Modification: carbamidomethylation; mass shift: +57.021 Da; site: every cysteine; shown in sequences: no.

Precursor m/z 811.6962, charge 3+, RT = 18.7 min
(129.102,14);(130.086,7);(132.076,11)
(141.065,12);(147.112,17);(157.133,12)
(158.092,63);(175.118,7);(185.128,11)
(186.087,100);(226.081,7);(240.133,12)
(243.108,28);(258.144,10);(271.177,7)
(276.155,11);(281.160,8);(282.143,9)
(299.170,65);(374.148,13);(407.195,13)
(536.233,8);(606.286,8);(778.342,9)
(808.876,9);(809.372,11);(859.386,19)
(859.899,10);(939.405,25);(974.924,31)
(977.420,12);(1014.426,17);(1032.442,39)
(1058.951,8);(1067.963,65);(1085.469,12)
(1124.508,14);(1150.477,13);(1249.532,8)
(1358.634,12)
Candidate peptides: {"NAIADACTGSNPRQPSQEEMEK": "99%"}
Chemical formula: C96H157N31O39S2; Calculated monoisotopic mass: 2432.0696 Da; Cleavages seen: 13 of 21; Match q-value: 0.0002; Measured neutral mass: 2432.067 Da
Explained peaks: y1-H2O 129.102; y1-NH3 130.086; y1 147.112; AI-CO internal 157.133; a2 158.092; AI internal 185.128; b2 186.087; y2-H2O 258.144; a3 271.177; y2 276.155; b3-H2O 281.160; b3-NH3 282.143; b3 299.170; y3 407.195; y4 536.233; y14²⁺ 808.876; y14²⁺ isotope 809.372; y15²⁺ 859.386; y16²⁺ 939.405; y17²⁺ 974.924; y8 977.420; y18²⁺ 1032.442; y19-H2O²⁺ 1058.951; y19²⁺ 1067.963; y20²⁺ 1124.508; y11 1358.634
Probable co-eluting peptide: NQMVDEQGDGLCEK, 2+, precursor 811.84. Ions: b2 243.108; b3 374.148; y5 606.286; y7 778.342; y11 1249.532

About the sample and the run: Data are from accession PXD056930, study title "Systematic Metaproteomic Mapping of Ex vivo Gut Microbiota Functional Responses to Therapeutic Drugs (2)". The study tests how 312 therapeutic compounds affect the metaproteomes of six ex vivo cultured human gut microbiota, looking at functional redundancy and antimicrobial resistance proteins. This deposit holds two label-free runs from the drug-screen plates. Recorded for this sample: organism: human gut metagenome; material: feces (ex vivo cultured gut microbiota). The digestion used trypsin. Instrument: Orbitrap Exploris 480 (fragmentation by HCD).